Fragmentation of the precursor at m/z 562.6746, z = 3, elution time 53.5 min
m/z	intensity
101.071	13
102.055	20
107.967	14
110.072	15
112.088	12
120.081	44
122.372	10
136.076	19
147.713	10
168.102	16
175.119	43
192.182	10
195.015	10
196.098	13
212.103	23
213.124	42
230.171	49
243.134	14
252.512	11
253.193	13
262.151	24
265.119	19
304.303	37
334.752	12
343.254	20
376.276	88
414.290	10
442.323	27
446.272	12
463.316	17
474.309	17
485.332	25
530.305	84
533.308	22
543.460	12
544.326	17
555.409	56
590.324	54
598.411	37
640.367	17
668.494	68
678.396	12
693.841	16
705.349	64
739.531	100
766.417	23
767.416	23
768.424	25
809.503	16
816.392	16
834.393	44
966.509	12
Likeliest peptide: [TMT6plex]-LVLLALEDGSALSR
Chance of being right: 99%
Elemental formula: C72[13C]4H133N18[15N]O23; Calculated mass: 1684.9926 Da; Precursor mass error: +5.5 ppm; Matched intensity: 44%; Cleavages seen: 12 of 13; Residues whose order the peaks leave open: A11-L12
Identified fragments: 175.119: y(1) | 262.151: y(2) | 446.272: y(4) | 533.308: y(5) | 590.324: y(6) | 705.349: y(7) | 834.393: y(8) | 343.254: b(1) | 442.323: b(2) | 555.409: b(3) | 668.494: b(4) | 739.531: b(5) | 816.392: y(8)-H2O | 102.055: immonium E | 112.088: immonium R-NH3 | 230.171: cleaved tag

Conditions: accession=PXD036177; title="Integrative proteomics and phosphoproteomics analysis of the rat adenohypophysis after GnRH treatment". This one is from Rattus norvegicus. Recorded for this sample: material: adenohypophysis; multiplexed conditions: negative control and GnRH (gonadorelin) treated. The digest was prepared with trypsin. Setup: Q Exactive HF, HCD.